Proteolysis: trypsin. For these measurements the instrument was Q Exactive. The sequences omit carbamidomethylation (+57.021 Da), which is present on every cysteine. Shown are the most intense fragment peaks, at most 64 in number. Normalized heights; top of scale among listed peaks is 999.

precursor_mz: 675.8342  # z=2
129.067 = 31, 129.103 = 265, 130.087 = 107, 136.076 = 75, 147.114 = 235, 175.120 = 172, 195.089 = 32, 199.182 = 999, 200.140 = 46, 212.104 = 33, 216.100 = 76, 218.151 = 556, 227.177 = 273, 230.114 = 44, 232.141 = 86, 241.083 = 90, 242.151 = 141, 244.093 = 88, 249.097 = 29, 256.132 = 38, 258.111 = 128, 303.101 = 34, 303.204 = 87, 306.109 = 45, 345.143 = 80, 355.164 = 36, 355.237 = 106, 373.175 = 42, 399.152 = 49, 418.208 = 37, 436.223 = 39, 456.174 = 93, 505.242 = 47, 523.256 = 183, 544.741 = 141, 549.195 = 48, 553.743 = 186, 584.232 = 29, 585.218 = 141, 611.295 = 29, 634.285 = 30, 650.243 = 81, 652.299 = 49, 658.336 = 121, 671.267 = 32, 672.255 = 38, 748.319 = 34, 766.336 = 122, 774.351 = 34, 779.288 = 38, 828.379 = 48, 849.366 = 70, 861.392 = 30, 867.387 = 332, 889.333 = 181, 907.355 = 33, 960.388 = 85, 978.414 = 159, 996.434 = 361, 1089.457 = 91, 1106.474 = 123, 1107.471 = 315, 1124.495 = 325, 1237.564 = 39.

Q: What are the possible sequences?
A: IIQETNESW(diox)AK - 90%

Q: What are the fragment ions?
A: a2 = 199.18; y2 = 218.15; y8 = 996.43; y7 = 867.39; y9 = 1124.50; y9-NH3 = 1107.47; b2 = 227.18; y1-H2O = 129.10; y1 = 147.11; y9-H2O++ = 553.74; y4 = 523.26; internal-IQ = 242.15; internal-QE = 258.11; y9-H2O = 1106.47; y6 = 766.34; y1-NH3 = 130.09; b3 = 355.24; internal-NE = 244.09; internal-ETN = 345.14; internal-TN = 216.10; y5 = 652.30; internal-NESW(diox) = 549.20; y4-H2O = 505.24; y2-H2O = 200.14; internal-SW(diox) = 306.11; internal-QE-CO = 230.11; y3 = 436.22; y5-H2O = 634.29